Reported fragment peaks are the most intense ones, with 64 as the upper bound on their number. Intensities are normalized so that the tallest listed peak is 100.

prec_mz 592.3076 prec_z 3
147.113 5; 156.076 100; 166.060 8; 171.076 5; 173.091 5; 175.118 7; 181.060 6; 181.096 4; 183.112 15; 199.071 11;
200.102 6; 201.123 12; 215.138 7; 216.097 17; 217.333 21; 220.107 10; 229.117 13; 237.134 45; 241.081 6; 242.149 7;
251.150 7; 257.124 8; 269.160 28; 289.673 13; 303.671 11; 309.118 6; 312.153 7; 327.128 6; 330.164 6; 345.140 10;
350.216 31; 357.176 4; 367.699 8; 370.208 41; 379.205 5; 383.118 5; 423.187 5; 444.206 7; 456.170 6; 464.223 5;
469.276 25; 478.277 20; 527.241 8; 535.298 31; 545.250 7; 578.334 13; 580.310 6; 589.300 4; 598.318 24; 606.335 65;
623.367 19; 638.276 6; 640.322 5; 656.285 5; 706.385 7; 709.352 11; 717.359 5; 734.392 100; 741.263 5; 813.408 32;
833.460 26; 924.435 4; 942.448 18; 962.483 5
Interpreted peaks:
ion	m/z
y6	734.392
y5	606.335
y5^2	303.671
y6^2	367.699
y1	175.118
y6-NH3	717.359
b8-NH3^2	464.223
First choice: SSNGRQWKPQLGFNR
Probability correct: 60%
Also possible: something unlisted, 40%

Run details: Sample species: Homo sapiens. The sample: material: cells; extract: streptavidin pull-down of biotinylated proteins. Cleaved with trypsin. Instrument for these spectra: Q Exactive HF. Processing: isotope clusters collapsed and converted to charge 1; other peaks left as measured.